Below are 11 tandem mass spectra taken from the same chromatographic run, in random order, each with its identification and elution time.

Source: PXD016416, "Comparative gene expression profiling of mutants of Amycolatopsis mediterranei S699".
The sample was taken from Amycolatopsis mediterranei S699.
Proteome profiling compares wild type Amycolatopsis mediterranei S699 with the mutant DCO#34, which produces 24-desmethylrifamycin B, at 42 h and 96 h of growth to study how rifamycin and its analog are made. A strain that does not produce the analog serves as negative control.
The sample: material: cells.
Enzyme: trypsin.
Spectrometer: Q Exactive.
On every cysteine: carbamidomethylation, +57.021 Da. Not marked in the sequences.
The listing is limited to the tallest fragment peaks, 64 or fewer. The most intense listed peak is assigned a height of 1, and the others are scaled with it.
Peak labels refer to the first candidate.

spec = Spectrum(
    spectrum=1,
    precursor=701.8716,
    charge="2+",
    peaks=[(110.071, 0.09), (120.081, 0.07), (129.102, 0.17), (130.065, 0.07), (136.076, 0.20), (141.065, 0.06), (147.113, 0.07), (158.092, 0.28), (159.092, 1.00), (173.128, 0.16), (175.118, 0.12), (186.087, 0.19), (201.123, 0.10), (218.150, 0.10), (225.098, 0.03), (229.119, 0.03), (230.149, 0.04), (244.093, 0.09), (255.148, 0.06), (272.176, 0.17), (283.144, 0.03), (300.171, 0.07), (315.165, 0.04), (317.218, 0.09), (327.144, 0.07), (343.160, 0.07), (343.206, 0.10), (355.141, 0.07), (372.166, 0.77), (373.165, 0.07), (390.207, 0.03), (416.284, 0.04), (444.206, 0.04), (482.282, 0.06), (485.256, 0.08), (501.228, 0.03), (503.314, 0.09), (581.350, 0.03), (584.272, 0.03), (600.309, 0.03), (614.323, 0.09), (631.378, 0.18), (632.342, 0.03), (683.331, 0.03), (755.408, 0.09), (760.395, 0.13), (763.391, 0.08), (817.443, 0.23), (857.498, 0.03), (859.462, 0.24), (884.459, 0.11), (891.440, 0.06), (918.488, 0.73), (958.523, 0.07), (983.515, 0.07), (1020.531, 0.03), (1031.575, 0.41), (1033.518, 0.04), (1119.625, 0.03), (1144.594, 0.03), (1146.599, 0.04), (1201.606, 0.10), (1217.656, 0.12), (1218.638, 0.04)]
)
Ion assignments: 147.113 is y1 | 218.150 is y2 | 317.218 is y3 | 416.284 is y4 | 503.314 is y5 | 631.378 is y7 | 817.443 is y9 | 918.488 is y10 | 1031.575 is y11 | 1217.656 is y12 | 186.087 is b2 | 372.166 is b3 | 485.256 is b4 | 129.102 is y1-H2O | 201.123 is y2-NH3 | 355.141 is b3-NH3 | 158.092 is a2 | 244.093 is internal DAG | 272.176 is internal WL-CO | 300.171 is internal WL | 315.165 is internal GASV | 159.092 is immonium W
Suggested sequence: NAWLTDAGASVVAK
Confidence: confident
RT: 42.7 min

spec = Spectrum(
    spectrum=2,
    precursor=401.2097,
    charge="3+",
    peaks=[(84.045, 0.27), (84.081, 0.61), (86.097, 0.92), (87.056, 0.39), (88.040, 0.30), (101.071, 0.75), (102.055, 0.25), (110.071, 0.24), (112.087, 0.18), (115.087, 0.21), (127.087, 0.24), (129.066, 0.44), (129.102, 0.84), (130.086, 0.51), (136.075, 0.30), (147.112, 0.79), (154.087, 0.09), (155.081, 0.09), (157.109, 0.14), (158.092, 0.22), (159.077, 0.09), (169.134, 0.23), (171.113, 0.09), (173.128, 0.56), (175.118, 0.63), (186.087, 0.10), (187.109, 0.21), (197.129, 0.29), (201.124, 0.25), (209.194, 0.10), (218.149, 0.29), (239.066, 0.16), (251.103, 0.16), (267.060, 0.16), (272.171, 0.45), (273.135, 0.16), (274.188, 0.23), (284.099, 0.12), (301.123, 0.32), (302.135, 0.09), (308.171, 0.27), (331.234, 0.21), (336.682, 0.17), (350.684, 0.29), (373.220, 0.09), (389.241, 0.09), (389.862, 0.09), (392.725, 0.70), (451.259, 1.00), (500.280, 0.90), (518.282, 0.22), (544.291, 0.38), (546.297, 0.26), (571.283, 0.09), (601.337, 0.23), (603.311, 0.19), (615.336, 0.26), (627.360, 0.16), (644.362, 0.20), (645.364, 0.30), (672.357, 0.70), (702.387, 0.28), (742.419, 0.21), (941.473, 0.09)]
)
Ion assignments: 147.112 is y1 | 218.149 is y2 | 331.234 is y3 | 644.362 is y6 | 451.259 is y8++ | 544.291 is y10++ | 129.102 is y1-H2O | 130.086 is y1-NH3 | 201.124 is y2-NH3 | 87.056 is a1 | 84.045 is immonium E-H2O | 84.081 is immonium K-NH3 | 86.097 is immonium L/I | 102.055 is immonium E | 112.087 is immonium R-NH3
Suggested sequence: NGETRPSELAK
Confidence: confident
RT: 29.2 min

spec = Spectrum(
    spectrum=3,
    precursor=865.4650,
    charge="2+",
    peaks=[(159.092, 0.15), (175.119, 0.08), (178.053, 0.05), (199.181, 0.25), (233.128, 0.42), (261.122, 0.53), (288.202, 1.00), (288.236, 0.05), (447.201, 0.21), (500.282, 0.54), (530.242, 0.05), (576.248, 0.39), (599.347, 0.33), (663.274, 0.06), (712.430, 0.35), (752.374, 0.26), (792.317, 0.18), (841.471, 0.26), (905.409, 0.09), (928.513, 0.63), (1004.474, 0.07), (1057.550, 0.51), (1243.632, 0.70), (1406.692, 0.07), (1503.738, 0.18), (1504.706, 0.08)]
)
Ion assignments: 175.119 is y1 | 288.202 is y2 | 500.282 is y4 | 599.347 is y5 | 712.430 is y6 | 841.471 is y7 | 928.513 is y8 | 1057.550 is y9 | 1243.632 is y10 | 1406.692 is y11 | 1503.738 is y12 | 752.374 is y12++ | 199.181 is a2 | 233.128 is internal PY-CO | 261.122 is internal PY | 447.201 is internal PYW | 576.248 is internal PYWE | 663.274 is internal PYWES | 792.317 is internal PYWESE | 159.092 is immonium W
Suggested sequence: LLPYWESEIVPDLR
Confidence: confident
RT: 54.3 min

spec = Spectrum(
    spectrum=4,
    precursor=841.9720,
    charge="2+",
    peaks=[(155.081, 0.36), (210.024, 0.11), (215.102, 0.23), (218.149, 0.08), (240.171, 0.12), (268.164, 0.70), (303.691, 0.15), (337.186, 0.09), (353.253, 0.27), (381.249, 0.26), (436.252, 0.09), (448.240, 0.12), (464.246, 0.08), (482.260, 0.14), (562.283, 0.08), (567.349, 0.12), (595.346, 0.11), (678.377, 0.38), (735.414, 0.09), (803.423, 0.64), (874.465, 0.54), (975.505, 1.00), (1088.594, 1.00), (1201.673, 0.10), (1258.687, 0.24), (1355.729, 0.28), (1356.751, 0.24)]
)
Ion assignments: 218.149 is y2 | 448.240 is y4 | 562.283 is y5 | 803.423 is y8 | 874.465 is y9 | 975.505 is y10 | 1088.594 is y11 | 1201.673 is y12 | 1258.687 is y13 | 1355.729 is y14 | 678.377 is y14++ | 215.102 is b2 | 482.260 is b5 | 595.346 is b6 | 464.246 is b5-H2O | 567.349 is a6 | 155.081 is internal PG | 268.164 is internal LPG | 381.249 is internal LPGI
Suggested sequence: VDLPGILTAGAINTEAK
Confidence: confident
RT: 51.3 min

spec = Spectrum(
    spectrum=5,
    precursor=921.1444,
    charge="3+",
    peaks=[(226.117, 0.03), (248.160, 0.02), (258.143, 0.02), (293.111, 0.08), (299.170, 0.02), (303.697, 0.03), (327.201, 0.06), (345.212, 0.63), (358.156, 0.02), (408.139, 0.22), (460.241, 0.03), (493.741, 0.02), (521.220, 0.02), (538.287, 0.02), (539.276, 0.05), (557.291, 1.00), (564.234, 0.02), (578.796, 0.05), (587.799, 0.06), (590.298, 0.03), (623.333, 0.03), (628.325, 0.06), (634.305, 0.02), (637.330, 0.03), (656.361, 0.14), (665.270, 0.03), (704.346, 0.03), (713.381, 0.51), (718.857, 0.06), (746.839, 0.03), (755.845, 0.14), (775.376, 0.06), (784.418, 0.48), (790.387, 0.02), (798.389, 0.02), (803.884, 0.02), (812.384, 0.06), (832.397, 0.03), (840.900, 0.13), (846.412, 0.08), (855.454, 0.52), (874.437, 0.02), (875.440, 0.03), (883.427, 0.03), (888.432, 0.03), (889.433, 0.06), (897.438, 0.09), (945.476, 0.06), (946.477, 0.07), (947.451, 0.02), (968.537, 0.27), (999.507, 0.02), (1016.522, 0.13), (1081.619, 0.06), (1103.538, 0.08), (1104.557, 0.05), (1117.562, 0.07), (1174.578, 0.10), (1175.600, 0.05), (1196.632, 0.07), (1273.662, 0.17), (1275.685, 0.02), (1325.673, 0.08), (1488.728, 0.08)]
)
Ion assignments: 248.160 is y2 | 345.212 is y3 | 460.241 is y4 | 557.291 is y5 | 656.361 is y6 | 713.381 is y7 | 784.418 is y8 | 855.454 is y9 | 968.537 is y10 | 1081.619 is y11 | 1196.632 is y12 | 1325.673 is y13 | 590.298 is b6 | 874.437 is b9 | 945.476 is b10 | 1016.522 is b11 | 1117.562 is b12 | 1174.578 is b13 | 587.799 is b13++ | 1273.662 is b14 | 637.330 is b14++ | 718.857 is b15++ | 840.900 is b17++ | 897.438 is b18++ | 327.201 is y3-H2O | 539.276 is y5-H2O | 999.507 is b11-NH3 | 578.796 is b13-H2O++ | 628.325 is b14-H2O++ | 832.397 is b17-NH3++ | 888.432 is b18-H2O++ | 226.117 is internal PQ | 258.143 is internal TGV | 293.111 is internal YE | 299.170 is internal LNA | 358.156 is internal EDL | 408.139 is internal YED | 521.220 is internal YEDL | 875.440 is b9 13C | 946.477 is b10 13C
Suggested sequence: GLPQGHGLNAATGVYEDLLAAGVPDPTK
Confidence: confident
RT: 52.8 min

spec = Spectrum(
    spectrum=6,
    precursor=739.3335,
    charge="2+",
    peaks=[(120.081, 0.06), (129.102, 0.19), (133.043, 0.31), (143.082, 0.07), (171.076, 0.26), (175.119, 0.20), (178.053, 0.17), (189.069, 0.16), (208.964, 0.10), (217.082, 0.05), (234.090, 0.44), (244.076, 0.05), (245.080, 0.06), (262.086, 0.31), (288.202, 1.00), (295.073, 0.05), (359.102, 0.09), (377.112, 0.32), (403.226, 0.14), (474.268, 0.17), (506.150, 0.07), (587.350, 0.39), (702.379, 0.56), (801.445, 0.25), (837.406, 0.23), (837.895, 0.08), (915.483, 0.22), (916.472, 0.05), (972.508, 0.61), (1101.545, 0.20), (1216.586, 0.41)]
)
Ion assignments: 175.119 is y1 | 288.202 is y2 | 403.226 is y3 | 474.268 is y4 | 587.350 is y5 | 702.379 is y6 | 801.445 is y7 | 915.483 is y8 | 972.508 is y9 | 1101.545 is y10 | 1216.586 is y11 | 262.086 is b2 | 377.112 is b3 | 506.150 is b4 | 244.076 is b2-H2O | 359.102 is b3-H2O | 133.043 is a1 | 234.090 is a2 | 217.082 is internal TD
Suggested sequence: CTDEGNVDLADLR
Confidence: confident
RT: 38.8 min

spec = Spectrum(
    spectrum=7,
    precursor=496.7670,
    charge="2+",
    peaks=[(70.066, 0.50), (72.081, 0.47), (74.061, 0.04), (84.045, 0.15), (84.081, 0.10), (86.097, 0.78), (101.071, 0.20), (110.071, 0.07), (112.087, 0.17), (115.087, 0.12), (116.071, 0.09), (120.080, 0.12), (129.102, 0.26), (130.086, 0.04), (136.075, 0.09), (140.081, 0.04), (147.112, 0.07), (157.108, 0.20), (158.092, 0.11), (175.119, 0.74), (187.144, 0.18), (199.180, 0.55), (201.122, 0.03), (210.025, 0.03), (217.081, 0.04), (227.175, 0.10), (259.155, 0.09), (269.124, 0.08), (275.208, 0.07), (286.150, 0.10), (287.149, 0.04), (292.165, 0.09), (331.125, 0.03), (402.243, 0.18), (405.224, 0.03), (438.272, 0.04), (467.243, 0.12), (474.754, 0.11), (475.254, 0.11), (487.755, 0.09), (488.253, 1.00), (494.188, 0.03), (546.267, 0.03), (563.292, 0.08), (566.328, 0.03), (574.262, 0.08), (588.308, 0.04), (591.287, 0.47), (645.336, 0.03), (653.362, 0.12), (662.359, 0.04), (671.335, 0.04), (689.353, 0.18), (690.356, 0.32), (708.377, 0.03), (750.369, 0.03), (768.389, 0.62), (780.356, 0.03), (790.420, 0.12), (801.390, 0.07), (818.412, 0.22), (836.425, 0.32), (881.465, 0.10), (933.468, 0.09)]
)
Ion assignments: 175.119 is y1 | 402.243 is y3 | 588.308 is y5 | 689.353 is y6 | 836.425 is y7 | 405.224 is b3 | 591.287 is b5 | 690.356 is b6 | 818.412 is b7 | 157.108 is y1-H2O | 158.092 is y1-NH3 | 286.150 is y2-NH3 | 287.149 is b2-NH3 | 574.262 is b5-NH3 | 801.390 is b7-NH3 | 563.292 is a5 | 662.359 is a6 | 790.420 is a7 | 488.253 is p-NH3++ | 72.081 is immonium V | 74.061 is immonium T | 84.045 is immonium E-H2O | 101.071 is immonium Q | 112.087 is immonium R-NH3 | 120.080 is immonium F
Suggested sequence: RFTGEVQR
Confidence: confident
RT: 31.4 min

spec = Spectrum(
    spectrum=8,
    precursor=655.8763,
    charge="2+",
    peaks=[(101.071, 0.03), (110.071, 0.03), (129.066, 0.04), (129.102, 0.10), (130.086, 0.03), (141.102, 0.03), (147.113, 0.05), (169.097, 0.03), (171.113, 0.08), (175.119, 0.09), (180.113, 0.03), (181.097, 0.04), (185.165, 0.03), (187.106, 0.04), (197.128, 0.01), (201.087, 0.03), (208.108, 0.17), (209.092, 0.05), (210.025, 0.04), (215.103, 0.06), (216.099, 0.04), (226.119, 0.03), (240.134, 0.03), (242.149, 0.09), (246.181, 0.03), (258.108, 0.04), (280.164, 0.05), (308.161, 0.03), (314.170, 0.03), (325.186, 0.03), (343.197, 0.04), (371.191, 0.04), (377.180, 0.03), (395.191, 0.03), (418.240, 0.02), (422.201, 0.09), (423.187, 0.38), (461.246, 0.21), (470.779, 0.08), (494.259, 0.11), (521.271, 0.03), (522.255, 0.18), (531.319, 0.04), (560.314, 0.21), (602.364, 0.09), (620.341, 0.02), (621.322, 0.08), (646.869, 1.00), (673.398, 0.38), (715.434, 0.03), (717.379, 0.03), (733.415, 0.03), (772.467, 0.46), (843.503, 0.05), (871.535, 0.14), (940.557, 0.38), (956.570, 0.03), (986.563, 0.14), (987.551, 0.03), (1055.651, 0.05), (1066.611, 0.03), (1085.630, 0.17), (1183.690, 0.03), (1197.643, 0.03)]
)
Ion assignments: 175.119 is y1 | 418.240 is y4 | 531.319 is y5 | 602.364 is y6 | 772.467 is y8 | 843.503 is y9 | 940.557 is y10 | 470.779 is y10++ | 171.113 is b2 | 242.149 is b3 | 371.191 is b4 | 521.271 is b6-H2O | 343.197 is a4 | 646.869 is p-H2O++ | 101.071 is internal GA-CO | 129.066 is internal GA | 141.102 is internal PA-CO | 169.097 is internal PA | 201.087 is internal AE | 258.108 is internal GAE
Suggested sequence: IGAEPAGIAIATAR
Confidence: confident
Likely co-fragmented peptide: QPVDVVLVGTQR (2+), giving 226.119 is b2 | 325.186 is b3 | 461.246 is y4 | 560.314 is y5 | 673.398 is y6 | 871.535 is y8 | 986.563 is y9 | 1085.630 is y10
RT: 39.1 min

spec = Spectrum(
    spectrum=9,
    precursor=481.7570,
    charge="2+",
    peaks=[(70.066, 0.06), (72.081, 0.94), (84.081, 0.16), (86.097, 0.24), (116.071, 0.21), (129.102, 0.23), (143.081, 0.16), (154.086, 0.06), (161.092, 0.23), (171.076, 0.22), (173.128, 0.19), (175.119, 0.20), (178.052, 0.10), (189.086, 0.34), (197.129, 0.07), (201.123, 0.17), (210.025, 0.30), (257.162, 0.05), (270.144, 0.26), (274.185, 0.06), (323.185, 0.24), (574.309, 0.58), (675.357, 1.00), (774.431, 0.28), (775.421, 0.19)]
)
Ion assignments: 175.119 is y1 | 274.185 is y2 | 574.309 is y5 | 675.357 is y6 | 774.431 is y7 | 189.086 is b2 | 257.162 is y2-NH3 | 171.076 is b2-H2O | 270.144 is b3-H2O | 161.092 is a2 | 173.128 is internal TV-CO | 201.123 is internal TV | 72.081 is immonium V
Suggested sequence: STVTGGWVR
Confidence: confident
RT: 32.8 min

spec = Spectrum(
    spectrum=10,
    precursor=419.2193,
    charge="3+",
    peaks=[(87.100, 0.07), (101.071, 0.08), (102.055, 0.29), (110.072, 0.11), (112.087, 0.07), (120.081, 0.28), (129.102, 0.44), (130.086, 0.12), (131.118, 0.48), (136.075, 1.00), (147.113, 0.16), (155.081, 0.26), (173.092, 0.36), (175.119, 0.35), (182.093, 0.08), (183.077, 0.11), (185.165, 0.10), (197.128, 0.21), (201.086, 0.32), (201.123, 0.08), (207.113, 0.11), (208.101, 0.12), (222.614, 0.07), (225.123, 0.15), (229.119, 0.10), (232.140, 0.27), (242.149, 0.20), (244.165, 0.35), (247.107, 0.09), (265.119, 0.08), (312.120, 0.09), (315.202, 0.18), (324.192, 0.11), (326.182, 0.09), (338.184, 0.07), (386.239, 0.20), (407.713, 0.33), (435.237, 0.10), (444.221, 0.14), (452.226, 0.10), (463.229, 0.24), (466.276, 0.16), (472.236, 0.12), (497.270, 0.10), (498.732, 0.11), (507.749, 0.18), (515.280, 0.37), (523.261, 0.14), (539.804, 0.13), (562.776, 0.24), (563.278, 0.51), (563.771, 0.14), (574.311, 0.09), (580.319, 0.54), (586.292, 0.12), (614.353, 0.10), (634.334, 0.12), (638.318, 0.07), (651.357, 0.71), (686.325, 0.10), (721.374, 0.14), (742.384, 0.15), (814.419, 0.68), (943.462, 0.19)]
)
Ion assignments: 147.113 is y1 | 466.276 is y3 | 580.319 is y4 | 651.357 is y5 | 326.182 is y5++ | 814.419 is y6 | 407.713 is y6++ | 943.462 is y7 | 472.236 is y7++ | 507.749 is y8++ | 242.149 is b2 | 129.102 is y1-H2O | 130.086 is y1-NH3 | 634.334 is y5-NH3 | 463.229 is y7-H2O++ | 562.776 is y9-H2O++ | 225.123 is b2-NH3 | 173.092 is internal AE-CO | 183.077 is internal AE-H2O | 201.086 is internal AE | 101.071 is immonium Q | 102.055 is immonium E | 112.087 is immonium R-NH3 | 136.075 is immonium Y
Suggested sequence: LQAEYANYRK
Confidence: confident
RT: 26.7 min

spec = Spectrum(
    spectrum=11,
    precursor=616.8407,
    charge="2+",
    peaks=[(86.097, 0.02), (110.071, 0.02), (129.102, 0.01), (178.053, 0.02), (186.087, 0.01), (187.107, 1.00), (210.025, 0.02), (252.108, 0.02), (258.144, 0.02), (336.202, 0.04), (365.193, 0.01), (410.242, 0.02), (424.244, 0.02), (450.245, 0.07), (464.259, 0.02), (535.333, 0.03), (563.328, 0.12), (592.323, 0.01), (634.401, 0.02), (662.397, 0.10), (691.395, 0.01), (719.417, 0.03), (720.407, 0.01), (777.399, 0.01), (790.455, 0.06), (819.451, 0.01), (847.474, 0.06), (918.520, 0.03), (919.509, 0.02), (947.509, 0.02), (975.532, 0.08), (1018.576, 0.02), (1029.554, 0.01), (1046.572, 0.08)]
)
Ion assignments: 187.107 is y2 | 258.144 is y3 | 336.202 is b3 | 450.245 is b4 | 563.328 is b5 | 662.397 is b6 | 719.417 is b7 | 790.455 is b8 | 847.474 is b9 | 424.244 is b9++ | 918.520 is b10 | 975.532 is b11 | 1046.572 is b12 | 1029.554 is b12-NH3 | 535.333 is a5 | 634.401 is a6 | 1018.576 is a12 | 186.087 is internal GAG | 252.108 is internal HN | 365.193 is internal HNL | 464.259 is internal VHNL | 86.097 is immonium L/I | 110.071 is immonium H
Suggested sequence: VVHNLVGAGAGAPA
Confidence: confident
RT: 39.8 min